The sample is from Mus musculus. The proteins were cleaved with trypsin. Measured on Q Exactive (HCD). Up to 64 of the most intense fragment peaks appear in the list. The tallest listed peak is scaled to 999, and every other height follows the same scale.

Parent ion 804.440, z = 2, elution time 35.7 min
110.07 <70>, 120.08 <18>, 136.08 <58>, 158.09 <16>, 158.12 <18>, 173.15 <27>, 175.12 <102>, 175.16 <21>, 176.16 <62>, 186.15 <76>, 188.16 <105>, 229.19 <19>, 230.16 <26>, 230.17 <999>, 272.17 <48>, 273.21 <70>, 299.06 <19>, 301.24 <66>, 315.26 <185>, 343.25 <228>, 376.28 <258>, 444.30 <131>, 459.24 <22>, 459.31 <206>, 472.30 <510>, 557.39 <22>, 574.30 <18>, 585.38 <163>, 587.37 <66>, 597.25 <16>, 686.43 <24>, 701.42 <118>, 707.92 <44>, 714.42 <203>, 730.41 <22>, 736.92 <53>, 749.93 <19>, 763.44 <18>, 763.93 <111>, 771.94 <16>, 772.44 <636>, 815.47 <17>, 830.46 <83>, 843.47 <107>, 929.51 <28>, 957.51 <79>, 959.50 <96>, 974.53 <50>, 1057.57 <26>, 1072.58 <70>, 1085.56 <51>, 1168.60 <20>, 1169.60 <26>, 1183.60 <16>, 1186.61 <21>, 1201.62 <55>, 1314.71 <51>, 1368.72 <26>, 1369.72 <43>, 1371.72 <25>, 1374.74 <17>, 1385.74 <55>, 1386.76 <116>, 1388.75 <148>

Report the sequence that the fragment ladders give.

The neutral mass calculated from the precursor m/z 804.440 and charge 2+ is 1606.865 Da.

b series (read from the N-terminus; start 1.007, a proton):
b1 343.25: +342.24 = L/I with the terminal +229.16
b2 472.30: +129.05 = E
b3 585.38: +113.08 = L/I
b4 714.42: +129.04 = E
b5 843.47: +129.05 = E
b6 957.51: +114.04 = N
b7 1085.56: +128.05 = Q
Interval from the last b ion to the full peptide (MH+ less H2O): 504.30 = a gap, perhaps K(+229.16) + M(+15.99)

These singly charged ions give only part of the sequence: (+229.16)-LELEENQ(504.30 Da). Leu and Ile weigh the same, so both are written L.

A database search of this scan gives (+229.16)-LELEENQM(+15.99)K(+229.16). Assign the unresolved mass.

504.30 Da is M(+15.99)K(+229.16), whose residues add up to 504.293.
Whole peptide: calculated 1606.864 Da, measured 1606.865.

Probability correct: 99%
Annotation: {"376.28": "y1", "343.25": "b1", "472.30": "b2", "585.38": "b3", "714.42": "b4", "843.47": "b5", "957.51": "b6", "1085.56": "b7", "459.31": "y2-CH4SO", "587.37": "y3-CH4SO", "701.42": "y4-CH4SO", "830.46": "y5-CH4SO", "959.50": "y6-CH4SO", "1072.58": "y7-CH4SO", "1201.62": "y8-CH4SO", "1168.60": "b8-CH4SO", "315.26": "a1", "444.30": "a2", "557.39": "a3", "686.43": "a4", "815.47": "a5", "929.51": "a6", "772.44": "p-CH4SO^2", "230.17": "tag ion", "1169.60": "b8-CH4SO 13C"}